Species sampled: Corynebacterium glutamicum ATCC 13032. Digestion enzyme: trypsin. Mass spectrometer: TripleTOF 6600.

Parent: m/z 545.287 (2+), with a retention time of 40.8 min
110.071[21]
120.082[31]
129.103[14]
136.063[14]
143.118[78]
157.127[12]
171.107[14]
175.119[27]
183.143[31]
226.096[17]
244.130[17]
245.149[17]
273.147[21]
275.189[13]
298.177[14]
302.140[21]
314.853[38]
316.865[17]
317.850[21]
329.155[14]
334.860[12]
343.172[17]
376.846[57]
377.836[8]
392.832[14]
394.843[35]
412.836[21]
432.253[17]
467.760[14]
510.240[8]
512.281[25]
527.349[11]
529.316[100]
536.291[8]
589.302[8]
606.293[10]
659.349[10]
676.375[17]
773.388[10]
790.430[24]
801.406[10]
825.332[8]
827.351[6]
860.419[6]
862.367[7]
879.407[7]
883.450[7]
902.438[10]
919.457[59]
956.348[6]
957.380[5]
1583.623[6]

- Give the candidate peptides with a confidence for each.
  AVENFPISGR
Confidence: confident

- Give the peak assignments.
    175.119 y1
  432.253 y4
  529.316 y5
  676.375 y6
  790.430 y7
  919.457 y8
  302.140 y3-NH3
  512.281 y5-NH3
  659.349 y6-NH3
  773.388 y7-NH3
  902.438 y8-NH3
  143.118 a2
  536.291 precursor-H2O^2
  298.177 internal PIS
  120.082 immonium F

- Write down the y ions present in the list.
  y1, y4, y5, y6, y7 and y8.